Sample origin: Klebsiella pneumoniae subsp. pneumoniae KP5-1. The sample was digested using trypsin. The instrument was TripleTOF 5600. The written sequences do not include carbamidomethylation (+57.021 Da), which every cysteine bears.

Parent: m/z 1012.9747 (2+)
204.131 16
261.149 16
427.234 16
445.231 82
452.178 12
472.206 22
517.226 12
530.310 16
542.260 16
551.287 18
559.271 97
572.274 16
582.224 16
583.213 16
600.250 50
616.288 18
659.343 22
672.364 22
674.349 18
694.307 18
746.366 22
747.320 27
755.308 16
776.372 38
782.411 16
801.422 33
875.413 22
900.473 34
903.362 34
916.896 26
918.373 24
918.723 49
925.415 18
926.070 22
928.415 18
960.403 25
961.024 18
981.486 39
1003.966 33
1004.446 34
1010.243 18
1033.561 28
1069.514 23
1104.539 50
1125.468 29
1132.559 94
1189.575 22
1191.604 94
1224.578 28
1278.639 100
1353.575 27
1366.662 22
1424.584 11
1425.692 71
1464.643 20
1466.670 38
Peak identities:
427.234,y4-H2O
445.231,y4
472.206,b5
542.260,y5-NH3
559.271,y5
583.213,b6-NH3
600.250,b6
672.364,y6
747.320,b7
801.422,y7
900.473,y8
903.362,b9-H2O
960.403,b10-H2O
1003.966,prec-H2O++
1004.446,prec-NH3++
1104.539,y10
1125.468,b11
1191.604,y11
1224.578,b12
1278.639,y12
1353.575,b13
1425.692,y13
1466.670,b14
Rank 1: IGEGDQFSSGFVEINPNSK (prob. 99%)
Chemical formula: C88H133N23O32
Monoisotopic mass: 2023.9487 Da
Matched intensity: 56%
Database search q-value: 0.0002
Order not fixed by the main ion series: I1-D5, G10-F11, P16-K19